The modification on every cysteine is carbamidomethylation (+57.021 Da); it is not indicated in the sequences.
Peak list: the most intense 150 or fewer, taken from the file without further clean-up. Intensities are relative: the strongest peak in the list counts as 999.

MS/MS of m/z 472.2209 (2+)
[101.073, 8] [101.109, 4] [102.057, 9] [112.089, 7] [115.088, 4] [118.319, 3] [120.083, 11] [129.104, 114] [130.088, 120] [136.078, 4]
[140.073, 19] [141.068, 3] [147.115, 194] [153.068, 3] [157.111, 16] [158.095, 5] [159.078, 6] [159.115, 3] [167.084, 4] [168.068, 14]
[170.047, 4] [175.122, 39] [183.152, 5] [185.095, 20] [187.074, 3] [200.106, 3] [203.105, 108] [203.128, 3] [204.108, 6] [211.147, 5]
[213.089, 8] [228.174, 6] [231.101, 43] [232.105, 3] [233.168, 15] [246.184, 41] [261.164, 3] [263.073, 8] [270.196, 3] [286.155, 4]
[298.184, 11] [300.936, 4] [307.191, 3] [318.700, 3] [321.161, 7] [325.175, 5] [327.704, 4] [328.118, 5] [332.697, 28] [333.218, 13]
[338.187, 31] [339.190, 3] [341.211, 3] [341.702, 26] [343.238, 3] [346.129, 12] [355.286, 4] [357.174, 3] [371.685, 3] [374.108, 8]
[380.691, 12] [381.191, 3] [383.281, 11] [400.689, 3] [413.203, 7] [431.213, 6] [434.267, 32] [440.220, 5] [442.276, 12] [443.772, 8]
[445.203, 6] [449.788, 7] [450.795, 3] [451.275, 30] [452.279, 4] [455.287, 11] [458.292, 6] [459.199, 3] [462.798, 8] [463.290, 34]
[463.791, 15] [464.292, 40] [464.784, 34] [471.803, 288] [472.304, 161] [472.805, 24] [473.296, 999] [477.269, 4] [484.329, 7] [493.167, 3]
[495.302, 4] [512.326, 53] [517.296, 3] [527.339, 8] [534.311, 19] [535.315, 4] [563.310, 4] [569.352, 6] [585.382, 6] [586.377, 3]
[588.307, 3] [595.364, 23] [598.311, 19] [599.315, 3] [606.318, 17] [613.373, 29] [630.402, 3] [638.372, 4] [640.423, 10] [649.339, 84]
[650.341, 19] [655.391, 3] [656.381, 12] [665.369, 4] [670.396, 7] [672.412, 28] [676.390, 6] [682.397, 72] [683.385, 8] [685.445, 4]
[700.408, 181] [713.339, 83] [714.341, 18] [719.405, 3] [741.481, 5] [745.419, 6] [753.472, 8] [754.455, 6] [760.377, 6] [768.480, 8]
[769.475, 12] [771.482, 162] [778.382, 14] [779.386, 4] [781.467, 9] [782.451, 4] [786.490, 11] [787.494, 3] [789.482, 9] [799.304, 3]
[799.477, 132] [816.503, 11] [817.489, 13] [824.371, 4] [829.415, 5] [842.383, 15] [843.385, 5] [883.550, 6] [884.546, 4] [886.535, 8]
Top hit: TEDM(ox)IYR, 99%
Molecular formula: C39H62N10O15S
Monoisotopic mass: 942.4117 Da
Precursor mass error: +16.5 ppm
Intensity explained: 16%
Bond coverage: 6 of 6
Precursor neutral mass: 942.427 Da
Order not fixed by the main ion series: none
Matched peaks: 203.105 [a2], 649.339 [y5-CH4SO], 713.339 [y5], 231.101 [b2], 175.122 [y1], 338.187 [y2], 451.275 [y3], 534.311 [y4-CH4SO], 598.311 [y4], 650.341 [y5-CH4SO isotope], 714.341 [y5 isotope], 157.111 [y1-H2O], 842.383 [y6], 778.382 [y6-CH4SO], 346.129 [b3], 102.057 [Imm-E], 213.089 [b2-H2O], 112.089 [Imm-R-NH3], 321.161 [y2-NH3], 204.108 [a2 isotope], 158.095 [y1-NH3], 440.220 [p-CH4SO^2+], 328.118 [b3-H2O], 325.175 [y5-CH4SO^2+], 843.385 [y6 isotope], 824.371 [y6-H2O], 779.386 [y6-CH4SO isotope], 136.078 [Imm-Y], 452.279 [y3 isotope], 535.315 [y4-CH4SO isotope], 339.190 [y2 isotope], 357.174 [y5^2+], 493.167 [b4], 599.315 [y4 isotope], 232.105 [b2 isotope]
Further peaks fit a co-eluting peptide: RTVVALQR [z=2] - 527.339 [b5], 586.377 [y5], 640.423 [b6], 685.445 [y6], 768.480 [b7], 786.490 [y7]

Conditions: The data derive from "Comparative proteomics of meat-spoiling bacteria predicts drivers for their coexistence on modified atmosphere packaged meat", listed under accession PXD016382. enzyme=trypsin. Instrument and fragmentation method: Q Exactive HF-X, HCD.